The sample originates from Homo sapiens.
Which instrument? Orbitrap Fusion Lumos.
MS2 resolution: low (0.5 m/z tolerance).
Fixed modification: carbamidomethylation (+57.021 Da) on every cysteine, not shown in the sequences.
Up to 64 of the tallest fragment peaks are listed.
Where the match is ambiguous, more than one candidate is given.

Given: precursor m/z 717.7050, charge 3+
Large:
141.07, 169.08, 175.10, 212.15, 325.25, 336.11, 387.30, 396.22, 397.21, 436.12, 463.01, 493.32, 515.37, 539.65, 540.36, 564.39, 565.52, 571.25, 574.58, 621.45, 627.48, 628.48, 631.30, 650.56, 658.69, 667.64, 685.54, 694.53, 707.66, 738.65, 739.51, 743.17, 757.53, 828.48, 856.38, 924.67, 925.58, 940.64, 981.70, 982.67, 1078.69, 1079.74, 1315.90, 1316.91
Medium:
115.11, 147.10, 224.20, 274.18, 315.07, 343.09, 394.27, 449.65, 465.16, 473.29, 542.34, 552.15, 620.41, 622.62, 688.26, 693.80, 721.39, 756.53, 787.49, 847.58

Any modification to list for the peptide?
Yes (phosphorylation on S11).

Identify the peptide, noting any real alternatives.
* SSPAPNLAPAS(ph)PGPAQLQLVR, probability 99%

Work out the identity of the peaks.
274.18 → y2 +VR
387.30 → y3 +L
515.37 → y4 +Q
628.48 → y5 +L
756.53 → y6 +Q
924.67 → y8 +PA
463.01 → y8^2
981.70 → y9 +G
1078.69 → y10 +P
539.65 → y10^2
707.66 → y13^2 +PAS(ph)
743.17 → y14^2 +A
343.09 → b4
739.51 → y6-NH3
574.58 → y11-H3PO4^2
1315.90 → y13-H3PO4
847.58 → y16-H2O^2
325.25 → b4-H2O
721.39 → b8-NH3
147.10 → a2
175.10 → b2 or y1
658.69 → y12^2 or y13-H3PO4^2
685.54 → parent-H3PO4^3

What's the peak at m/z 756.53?
Peak m/z 756.53 -> y6: the last 6 residues (QLQLVR), charge 1+.